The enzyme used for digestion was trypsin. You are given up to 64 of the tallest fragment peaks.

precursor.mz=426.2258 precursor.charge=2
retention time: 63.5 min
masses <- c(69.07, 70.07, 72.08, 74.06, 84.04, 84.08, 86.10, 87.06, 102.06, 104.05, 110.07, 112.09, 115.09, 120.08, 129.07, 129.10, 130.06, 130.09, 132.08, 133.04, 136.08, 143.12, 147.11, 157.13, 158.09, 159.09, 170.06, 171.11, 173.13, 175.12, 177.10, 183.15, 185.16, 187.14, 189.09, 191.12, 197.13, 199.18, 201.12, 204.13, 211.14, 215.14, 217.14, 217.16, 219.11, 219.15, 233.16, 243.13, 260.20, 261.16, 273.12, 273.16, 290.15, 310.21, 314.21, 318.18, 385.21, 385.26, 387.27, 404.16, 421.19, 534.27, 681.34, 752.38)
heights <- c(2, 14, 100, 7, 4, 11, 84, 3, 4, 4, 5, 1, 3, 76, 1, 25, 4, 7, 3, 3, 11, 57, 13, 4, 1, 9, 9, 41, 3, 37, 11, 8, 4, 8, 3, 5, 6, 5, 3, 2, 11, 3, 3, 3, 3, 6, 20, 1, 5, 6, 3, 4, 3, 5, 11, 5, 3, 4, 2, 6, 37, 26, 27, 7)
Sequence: VAFIMDR
Probability: 98%
Mods: none | Calculated monoisotopic mass: 850.4371 Da | Precursor error: -0.1 ppm | Explained intensity: 68% | Bond coverage: 6 of 6 | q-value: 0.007 | Measured neutral mass: 850.437 Da | Order not shown by the fragments: none
Annotation: 72.08 immonium V, 86.10 immonium L/I, 120.08 immonium F, 143.12 a2, 171.11 b2, 421.19 y3, 175.12 y1, 681.34 y5, 534.27 y4, 233.16 internal FI-CO, 752.38 y6, 261.16 internal FI, 404.16 y3-NH3, 191.12 internal AF-CO, 318.18 b3, 104.05 immonium M, 290.15 y2, 219.11 internal AF, 273.12 y2-NH3, 158.09 y1-NH3, 112.09 immonium R-NH3